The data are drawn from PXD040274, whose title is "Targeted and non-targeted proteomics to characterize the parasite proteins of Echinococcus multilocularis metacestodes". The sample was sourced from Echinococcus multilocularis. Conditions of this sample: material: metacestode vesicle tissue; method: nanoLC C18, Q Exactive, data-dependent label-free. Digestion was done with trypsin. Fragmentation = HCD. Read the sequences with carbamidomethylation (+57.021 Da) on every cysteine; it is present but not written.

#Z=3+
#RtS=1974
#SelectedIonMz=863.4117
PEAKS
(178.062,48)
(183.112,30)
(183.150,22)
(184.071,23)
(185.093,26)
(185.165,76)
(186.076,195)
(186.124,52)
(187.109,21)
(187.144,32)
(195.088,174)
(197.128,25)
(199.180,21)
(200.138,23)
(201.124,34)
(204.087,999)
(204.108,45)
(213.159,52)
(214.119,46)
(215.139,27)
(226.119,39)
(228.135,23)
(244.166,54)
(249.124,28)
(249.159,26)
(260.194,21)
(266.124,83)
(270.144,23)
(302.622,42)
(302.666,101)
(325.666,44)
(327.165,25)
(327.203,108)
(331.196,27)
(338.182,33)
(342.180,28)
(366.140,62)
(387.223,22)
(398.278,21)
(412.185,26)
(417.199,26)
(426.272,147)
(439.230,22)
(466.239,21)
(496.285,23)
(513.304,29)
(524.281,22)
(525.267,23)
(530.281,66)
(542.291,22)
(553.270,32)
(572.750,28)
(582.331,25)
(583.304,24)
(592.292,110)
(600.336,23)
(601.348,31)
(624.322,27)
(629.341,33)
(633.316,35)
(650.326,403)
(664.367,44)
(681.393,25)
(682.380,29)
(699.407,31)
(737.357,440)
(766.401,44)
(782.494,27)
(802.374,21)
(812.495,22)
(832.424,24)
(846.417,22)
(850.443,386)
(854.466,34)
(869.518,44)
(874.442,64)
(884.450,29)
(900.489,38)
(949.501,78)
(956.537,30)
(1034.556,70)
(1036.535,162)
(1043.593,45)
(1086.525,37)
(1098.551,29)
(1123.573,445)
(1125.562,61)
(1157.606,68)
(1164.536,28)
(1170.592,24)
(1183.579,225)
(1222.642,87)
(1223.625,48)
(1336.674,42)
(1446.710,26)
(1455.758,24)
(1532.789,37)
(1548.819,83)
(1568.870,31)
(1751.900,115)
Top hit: no peptide assigned